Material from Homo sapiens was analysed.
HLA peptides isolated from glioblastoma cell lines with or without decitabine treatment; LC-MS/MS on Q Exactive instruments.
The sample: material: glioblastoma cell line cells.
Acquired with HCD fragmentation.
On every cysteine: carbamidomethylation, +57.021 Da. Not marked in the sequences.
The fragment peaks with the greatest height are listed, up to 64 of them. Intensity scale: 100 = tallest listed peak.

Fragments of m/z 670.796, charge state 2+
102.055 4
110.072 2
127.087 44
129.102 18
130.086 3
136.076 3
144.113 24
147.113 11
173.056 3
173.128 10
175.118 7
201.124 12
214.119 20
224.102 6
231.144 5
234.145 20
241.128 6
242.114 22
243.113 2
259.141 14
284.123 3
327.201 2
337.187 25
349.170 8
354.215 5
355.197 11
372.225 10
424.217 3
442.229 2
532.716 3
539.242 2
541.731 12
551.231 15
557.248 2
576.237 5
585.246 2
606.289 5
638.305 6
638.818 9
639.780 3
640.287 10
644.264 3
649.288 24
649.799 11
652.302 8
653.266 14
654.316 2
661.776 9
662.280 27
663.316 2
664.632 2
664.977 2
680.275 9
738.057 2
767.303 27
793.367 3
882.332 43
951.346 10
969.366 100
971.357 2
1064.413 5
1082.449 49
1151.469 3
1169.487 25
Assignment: [Carbamyl]-KSLSDSESDDSK (prob. 0.60); alternatively K[Carbamyl]SLSDSESDDSK (prob. 0.40)
Positional isomers that this scan does not fully resolve.
Protein match: Chromobox protein homolog 3 (CBX3, Q13185); Measured neutral mass: 1339.577 Da
Peak identities under the best match: 147.113 is y1 | 234.145 is y2 | 349.170 is y3 | 551.231 is y5 | 680.275 is y6 | 767.303 is y7 | 882.332 is y8 | 969.366 is y9 | 1082.449 is y10 | 541.731 is y10^2 | 1169.487 is y11 | 585.246 is y11^2 | 259.141 is b2 | 372.225 is b3 | 129.102 is y1-18 | 130.086 is y1-17 | 951.346 is y9-18 | 1151.469 is y11-18 | 576.237 is y11-18^2 | 241.128 is b2-18 | 242.114 is b2-17 | 354.215 is b3-18 | 355.197 is b3-17 | 442.229 is b4-17 | 144.113 is a1 | 231.144 is a2 | 662.280 is prec-17^2 | 173.128 is internal SL-28 | 201.124 is internal SL | 102.055 is imm E